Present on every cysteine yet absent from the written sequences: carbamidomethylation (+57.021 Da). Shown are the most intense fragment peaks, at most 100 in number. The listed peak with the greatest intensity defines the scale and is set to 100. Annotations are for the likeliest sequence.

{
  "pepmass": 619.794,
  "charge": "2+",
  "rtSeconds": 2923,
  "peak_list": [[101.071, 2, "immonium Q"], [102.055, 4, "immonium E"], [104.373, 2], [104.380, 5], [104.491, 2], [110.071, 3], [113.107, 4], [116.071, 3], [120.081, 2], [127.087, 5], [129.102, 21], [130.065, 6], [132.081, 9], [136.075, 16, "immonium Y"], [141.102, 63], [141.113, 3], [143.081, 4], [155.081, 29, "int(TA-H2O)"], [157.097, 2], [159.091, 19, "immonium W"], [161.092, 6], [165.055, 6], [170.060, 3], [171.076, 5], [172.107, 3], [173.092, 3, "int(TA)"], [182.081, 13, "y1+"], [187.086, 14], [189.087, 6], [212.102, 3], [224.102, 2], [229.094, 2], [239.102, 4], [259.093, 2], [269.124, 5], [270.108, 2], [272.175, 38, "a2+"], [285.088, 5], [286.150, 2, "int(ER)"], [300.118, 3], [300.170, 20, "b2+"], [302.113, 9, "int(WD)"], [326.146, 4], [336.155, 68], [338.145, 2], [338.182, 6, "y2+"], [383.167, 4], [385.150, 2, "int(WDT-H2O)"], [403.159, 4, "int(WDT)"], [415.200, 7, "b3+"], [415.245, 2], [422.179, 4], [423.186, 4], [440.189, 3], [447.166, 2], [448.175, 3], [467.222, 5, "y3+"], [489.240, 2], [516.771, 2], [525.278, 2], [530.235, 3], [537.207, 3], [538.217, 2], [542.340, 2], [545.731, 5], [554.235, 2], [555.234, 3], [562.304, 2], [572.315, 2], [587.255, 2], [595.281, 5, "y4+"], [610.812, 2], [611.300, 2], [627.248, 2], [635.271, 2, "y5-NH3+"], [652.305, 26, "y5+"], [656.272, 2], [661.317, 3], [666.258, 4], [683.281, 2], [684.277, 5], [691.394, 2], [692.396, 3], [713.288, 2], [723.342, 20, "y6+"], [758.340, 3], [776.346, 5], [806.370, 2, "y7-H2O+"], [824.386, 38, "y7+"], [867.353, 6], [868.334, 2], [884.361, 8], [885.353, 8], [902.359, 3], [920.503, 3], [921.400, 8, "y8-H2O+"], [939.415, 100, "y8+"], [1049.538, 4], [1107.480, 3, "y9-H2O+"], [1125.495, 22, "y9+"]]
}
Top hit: IWDTAGQERY - 98%
PTMs: none; Formula: C55H79N15O18; Monoisotopic mass: 1237.5728 Da; Matched intensity: 50%; Cleavages seen: 9 of 9; Measured neutral mass: 1237.573 Da; Order taken from the database: none

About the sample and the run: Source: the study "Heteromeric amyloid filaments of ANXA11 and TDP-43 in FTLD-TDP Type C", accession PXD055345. The sample originates from Homo sapiens. Experimental condition: material: prefrontal cortex, sarkosyl-insoluble filament extract; clinical group: FTLD-TDP type C; extract: sarkosyl-insoluble, chymotrypsin digest; fraction: 2. The digest was prepared with chymotrypsin. Acquisition details: instrument Q Exactive Plus, fragmentation HCD.